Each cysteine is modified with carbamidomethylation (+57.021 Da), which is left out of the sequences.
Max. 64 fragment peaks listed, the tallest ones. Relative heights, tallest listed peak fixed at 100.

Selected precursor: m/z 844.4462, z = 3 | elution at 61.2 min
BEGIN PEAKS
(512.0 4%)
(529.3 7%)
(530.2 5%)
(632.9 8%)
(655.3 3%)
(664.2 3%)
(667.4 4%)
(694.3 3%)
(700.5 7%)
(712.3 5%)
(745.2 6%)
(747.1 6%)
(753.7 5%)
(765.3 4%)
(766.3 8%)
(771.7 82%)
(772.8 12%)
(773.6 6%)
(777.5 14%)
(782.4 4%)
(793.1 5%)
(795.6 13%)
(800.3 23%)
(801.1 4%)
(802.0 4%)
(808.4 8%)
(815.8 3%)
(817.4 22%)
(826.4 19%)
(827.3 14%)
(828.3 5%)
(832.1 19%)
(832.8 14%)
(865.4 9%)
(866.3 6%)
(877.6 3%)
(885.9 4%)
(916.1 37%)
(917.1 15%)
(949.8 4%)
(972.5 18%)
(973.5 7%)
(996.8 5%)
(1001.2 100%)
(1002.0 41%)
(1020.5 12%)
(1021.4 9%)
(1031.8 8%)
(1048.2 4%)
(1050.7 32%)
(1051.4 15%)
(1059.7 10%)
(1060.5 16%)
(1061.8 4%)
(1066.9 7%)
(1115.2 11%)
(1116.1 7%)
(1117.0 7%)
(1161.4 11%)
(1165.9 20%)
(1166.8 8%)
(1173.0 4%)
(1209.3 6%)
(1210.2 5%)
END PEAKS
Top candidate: unassigned

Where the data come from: enzyme=trypsin. Fragmentation mode: CID. Fragment masses are of low resolution, good to about 0.5 m/z.